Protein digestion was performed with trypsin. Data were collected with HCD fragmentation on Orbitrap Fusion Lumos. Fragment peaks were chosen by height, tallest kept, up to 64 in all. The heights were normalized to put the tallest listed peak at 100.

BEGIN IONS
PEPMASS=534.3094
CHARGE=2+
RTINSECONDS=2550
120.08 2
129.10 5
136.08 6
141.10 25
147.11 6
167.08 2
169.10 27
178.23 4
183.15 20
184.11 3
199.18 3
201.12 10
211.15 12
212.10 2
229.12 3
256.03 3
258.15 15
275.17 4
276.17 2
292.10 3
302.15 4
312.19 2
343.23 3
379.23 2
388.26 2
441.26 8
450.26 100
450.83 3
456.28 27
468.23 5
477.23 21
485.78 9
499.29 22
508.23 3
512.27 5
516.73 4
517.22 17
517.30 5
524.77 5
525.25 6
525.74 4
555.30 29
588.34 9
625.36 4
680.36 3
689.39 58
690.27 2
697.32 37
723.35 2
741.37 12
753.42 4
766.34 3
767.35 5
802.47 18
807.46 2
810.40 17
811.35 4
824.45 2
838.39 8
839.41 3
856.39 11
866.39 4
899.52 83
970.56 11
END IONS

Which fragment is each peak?
147.11 is y1 +K | 275.17 is y2 +Q | 388.26 is y3 +I | 517.30 is y4 +E | 588.34 is y5 +A | 689.39 is y6 +T | 802.47 is y7 +I | 899.52 is y8 +P | 450.26 is y8++ | 970.56 is y9 +A | 485.78 is y9++ | 169.10 is b2 +PA | 379.23 is b4 +PI | 680.36 is b7 +TAE | 129.10 is y1-H2O | 258.15 is y2-NH3 | 499.29 is y4-H2O | 441.26 is y8-H2O++ | 141.10 is a2 | 183.15 is internal PI-CO | 211.15 is internal PI | 312.19 is internal PIT | 512.27 is internal PITAE | 625.36 is internal PITAEI

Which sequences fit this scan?
PAPITAEIQK
Conf.: 99%

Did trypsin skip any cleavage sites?
No.

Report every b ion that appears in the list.
b2, b4 and b7.

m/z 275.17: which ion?
The m/z 275.17 peak is y2, meaning the last 2 residues (QK), charge 1+.